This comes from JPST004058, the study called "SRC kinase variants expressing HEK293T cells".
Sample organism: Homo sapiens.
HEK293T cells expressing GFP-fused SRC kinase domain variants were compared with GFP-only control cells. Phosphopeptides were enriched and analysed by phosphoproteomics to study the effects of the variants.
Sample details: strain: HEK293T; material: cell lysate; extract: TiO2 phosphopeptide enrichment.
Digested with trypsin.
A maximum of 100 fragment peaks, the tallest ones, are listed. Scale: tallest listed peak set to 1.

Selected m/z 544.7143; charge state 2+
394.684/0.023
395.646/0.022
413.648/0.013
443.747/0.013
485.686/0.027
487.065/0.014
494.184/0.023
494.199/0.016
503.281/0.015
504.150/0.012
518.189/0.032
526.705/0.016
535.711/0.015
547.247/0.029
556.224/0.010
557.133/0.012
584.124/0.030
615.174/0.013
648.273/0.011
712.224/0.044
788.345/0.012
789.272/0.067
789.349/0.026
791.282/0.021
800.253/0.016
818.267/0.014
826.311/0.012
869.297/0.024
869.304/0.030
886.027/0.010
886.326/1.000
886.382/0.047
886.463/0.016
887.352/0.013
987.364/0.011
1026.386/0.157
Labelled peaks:
y6-NH3 2+ 485.686
int Y[Phospho]Y[Phospho] 487.065
y6 2+ 494.184
p-H2O 2+ 535.711
int PY[Phospho]Y[Phospho] 584.124
y4 789.272
y5-NH3 869.297
y5 886.326
y6 987.364
Assignment: TTPY[Phospho]Y[Phospho]KR
Certainty: 0.80
Observed mass: 1087.414 Da